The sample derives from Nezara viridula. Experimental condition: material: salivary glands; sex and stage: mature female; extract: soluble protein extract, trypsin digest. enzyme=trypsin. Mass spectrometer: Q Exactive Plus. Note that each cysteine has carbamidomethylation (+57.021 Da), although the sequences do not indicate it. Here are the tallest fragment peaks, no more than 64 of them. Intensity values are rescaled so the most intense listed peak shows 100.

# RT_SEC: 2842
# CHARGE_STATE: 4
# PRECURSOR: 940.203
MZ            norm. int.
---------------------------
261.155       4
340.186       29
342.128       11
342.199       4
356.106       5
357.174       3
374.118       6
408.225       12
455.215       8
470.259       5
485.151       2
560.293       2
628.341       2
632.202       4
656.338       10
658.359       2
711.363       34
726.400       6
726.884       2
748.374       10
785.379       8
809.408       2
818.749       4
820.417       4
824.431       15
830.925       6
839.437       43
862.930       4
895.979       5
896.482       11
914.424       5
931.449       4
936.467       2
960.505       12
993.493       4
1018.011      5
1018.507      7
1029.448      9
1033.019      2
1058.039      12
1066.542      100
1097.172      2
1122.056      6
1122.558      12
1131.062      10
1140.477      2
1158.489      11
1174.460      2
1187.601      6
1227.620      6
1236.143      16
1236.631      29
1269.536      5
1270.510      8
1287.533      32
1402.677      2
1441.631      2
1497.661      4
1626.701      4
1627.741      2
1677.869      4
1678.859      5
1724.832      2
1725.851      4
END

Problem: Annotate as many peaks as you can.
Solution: 261.16 [y2 +NK], 408.23 [y3 +F], 820.42 [y7], 1677.87 [y14], 839.44 [y14^2+], 895.98 [y15^2+ +L], 960.51 [y16^2+ +E], 1018.01 [y17^2+ +D], 1066.54 [y18^2+ +P], 711.36 [y18^3+], 1131.06 [y19^2+ +E], 1187.60 [y20^2+ +L], 824.43 [y21^3+ +P], 342.20 [b3 +LLD], 470.26 [b4 +Q], 656.34 [b5 +W], 785.38 [b6 +E], 914.42 [b7 +E], 1029.45 [b8 +D], 1158.49 [b9 +E], 1287.53 [b10 +E], 1497.66 [b12 +PL], 1626.70 [b13 +E], 931.45 [y8-17], 830.93 [y14-17^2+], 1122.06 [y19-18^2+], 1122.56 [y19-17^2+], 1227.62 [y21-17^2+], 1140.48 [b9-18], 1269.54 [b10-18], 1270.51 [b10-17], 628.34 [a5], 340.19 [internal-EPL], 342.13 [internal-EPD], 356.11 [internal-EED-18], 357.17 [internal-LDQ], 374.12 [internal-EED], 455.22 [internal-LEPD], 1018.51 [y17^2+ M+1], 1678.86 [y14 M+1]

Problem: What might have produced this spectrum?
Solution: LLDQWEEDEEPLEPDELPEHLRPQPSLDFNK - very strong

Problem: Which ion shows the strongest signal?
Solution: That's y18^2+ at m/z 1066.542, in other words the last 18 residues (PDELPEHLRPQPSLDFNK), charge 2+.

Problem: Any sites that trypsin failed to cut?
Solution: No missed sites.

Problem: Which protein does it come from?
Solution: LDLR chaperone boca (NEZAVI_LOCUS14475, A0A9P0HQZ4), residues 44 to 74.

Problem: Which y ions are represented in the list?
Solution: y2, y3, y7, y14, y15, y16, y17, y18, y19, y20 and y21.